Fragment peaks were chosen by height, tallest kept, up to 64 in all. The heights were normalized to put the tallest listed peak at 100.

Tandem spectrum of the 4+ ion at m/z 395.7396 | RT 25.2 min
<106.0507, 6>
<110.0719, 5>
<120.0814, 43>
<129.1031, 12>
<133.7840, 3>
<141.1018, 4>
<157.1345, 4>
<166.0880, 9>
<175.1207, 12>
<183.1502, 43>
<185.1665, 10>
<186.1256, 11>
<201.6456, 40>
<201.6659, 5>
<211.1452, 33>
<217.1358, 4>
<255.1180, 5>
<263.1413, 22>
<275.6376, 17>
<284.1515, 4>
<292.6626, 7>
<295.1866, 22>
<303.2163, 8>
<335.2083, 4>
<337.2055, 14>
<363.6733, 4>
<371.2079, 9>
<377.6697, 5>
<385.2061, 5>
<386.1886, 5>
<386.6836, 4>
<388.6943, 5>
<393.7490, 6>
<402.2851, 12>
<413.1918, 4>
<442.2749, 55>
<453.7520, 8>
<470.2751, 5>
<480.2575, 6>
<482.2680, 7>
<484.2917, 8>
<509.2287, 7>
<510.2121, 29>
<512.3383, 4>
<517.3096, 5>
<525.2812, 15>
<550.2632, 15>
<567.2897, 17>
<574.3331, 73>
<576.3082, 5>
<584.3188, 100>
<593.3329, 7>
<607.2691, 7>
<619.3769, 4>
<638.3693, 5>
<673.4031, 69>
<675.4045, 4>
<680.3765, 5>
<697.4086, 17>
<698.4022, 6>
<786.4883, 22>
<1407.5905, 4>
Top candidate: NVRVDIPLVGDVKR (prob. 0.99)
Elemental formula: C69H122N22O20
Calculated monoisotopic mass: 1578.9206 Da
Assigned peaks: 175.1207 [y1] | 183.1502 [int(IP-CO)] | 186.1256 [a2] | 201.6456 [y3++] | 211.1452 [int(IP)] | 284.1515 [b5-NH3++] | 292.6626 [b5++] | 295.1866 [y8+++] | 303.2163 [y2] | 337.2055 [y6++] | 371.2079 [int(RVD)] | 393.7490 [y7++] | 402.2851 [y3] | 442.2749 [y8++] | 470.2751 [int(VRVD)] | 482.2680 [int(PLVGD)] | 484.2917 [int(RVDI)] | 517.3096 [y4] | 567.2897 [b5-NH3] | 574.3331 [y5] | 584.3188 [b5] | 673.4031 [y6] | 675.4045 [y12-NH3++] | 680.3765 [b6-NH3] | 697.4086 [b6] | 786.4883 [y7]

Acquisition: The sample comes from Desulfofundulus sp. TPOSR. The sample: strain: TPOSR (DSM 110707); genome: GCF_011393055.1; material: cells; treatment: methanol (20 mM) as electron donor; time: mid-exponential phase. The digest was prepared with trypsin. The fragmentation method was HCD, and the measurements were made on Orbitrap Exploris 480.